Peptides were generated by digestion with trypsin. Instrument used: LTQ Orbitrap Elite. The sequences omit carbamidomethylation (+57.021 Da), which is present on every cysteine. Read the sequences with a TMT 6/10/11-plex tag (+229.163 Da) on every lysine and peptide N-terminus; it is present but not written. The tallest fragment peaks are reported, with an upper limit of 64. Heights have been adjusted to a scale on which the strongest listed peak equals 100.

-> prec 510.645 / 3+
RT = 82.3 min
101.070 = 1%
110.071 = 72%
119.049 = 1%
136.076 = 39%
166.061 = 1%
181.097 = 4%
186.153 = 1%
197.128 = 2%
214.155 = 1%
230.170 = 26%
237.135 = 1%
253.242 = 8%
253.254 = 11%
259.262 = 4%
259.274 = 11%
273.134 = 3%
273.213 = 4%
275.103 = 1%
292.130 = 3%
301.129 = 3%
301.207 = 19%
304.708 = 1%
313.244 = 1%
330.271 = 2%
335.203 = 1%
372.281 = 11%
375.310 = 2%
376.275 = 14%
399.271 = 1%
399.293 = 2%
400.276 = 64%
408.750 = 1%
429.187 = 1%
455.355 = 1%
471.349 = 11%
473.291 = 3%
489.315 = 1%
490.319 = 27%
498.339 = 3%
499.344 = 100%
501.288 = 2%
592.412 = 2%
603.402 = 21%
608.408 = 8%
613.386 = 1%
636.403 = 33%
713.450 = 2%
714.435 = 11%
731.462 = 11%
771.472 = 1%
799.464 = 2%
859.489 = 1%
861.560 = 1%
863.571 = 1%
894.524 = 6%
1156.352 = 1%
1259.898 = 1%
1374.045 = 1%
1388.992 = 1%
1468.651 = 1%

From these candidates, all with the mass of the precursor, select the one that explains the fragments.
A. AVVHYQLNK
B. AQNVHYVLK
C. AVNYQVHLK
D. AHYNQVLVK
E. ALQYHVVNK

AVVHYQLNK, listed as A.

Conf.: confident
Explained peaks:
y1	376.28
y2	490.32
y3	603.40
y4	731.46
y5	894.52
b1	301.21
b2	400.28
b3	499.34
b4	636.40
b5	799.46
y2-NH3	473.29
y4-H2O	713.45
y4-NH3	714.44
a1	273.21
a2	372.28
a3	471.35
a4	608.41
a5	771.47
int VH	237.14
int HY-CO	273.13
int YQ	292.13
int HY	301.13
int HYQ	429.19
imm. Q	101.07
imm. H	110.07
imm. Y	136.08
tag ion	230.17